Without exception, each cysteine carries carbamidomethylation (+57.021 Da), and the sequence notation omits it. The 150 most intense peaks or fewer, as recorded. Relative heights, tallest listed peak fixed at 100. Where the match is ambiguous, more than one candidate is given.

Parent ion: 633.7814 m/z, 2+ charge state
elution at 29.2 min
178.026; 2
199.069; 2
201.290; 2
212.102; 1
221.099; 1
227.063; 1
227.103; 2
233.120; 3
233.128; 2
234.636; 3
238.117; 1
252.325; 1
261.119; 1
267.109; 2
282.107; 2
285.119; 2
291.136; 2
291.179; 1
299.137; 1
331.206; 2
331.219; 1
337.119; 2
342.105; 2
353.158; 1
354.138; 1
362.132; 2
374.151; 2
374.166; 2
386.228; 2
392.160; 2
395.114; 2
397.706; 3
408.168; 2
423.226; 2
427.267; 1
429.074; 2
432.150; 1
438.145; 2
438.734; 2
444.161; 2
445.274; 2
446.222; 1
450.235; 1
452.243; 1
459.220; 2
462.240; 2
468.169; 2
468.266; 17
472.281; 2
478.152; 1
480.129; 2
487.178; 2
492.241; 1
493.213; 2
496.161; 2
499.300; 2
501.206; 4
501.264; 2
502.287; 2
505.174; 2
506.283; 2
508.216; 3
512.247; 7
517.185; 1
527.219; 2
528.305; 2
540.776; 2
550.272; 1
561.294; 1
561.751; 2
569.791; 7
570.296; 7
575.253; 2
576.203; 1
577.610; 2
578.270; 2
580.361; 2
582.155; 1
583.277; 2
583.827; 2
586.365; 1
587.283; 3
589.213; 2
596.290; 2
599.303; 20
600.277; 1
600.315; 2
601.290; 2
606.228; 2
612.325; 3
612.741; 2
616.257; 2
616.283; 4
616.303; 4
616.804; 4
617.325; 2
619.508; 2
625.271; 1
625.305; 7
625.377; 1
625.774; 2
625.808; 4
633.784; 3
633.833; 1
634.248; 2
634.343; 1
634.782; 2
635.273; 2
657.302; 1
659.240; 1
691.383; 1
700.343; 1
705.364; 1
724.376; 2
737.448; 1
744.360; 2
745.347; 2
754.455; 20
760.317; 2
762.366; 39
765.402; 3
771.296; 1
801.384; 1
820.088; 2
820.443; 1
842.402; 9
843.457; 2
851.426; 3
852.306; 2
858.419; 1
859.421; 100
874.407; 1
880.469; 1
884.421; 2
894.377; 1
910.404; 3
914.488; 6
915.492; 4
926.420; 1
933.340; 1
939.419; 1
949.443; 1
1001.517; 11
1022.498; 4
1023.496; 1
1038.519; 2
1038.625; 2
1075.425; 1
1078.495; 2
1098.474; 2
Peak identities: b2-H2O 227.063, y3 331.206, int. PYM 392.160, y4 468.266, b4-H2O 487.178, y5 599.303, p-NH3++ 625.271, p-NH3++ 13C 625.774, y6-NH3 745.347, y6 762.366, y7-NH3 842.402, y7 859.421
Sequence: EDYPYMHGVR
Probability: 99%
Other contenders: none found
Modified residues: none
Formula: C56H79N15O17S
Calculated mass: 1265.5499 Da
Bonds covered: 5 of 9
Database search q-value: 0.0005
Measured neutral mass: 1265.548 Da

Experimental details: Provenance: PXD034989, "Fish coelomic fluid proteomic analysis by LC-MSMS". Protease used: trypsin. MS instrument: timsTOF Pro.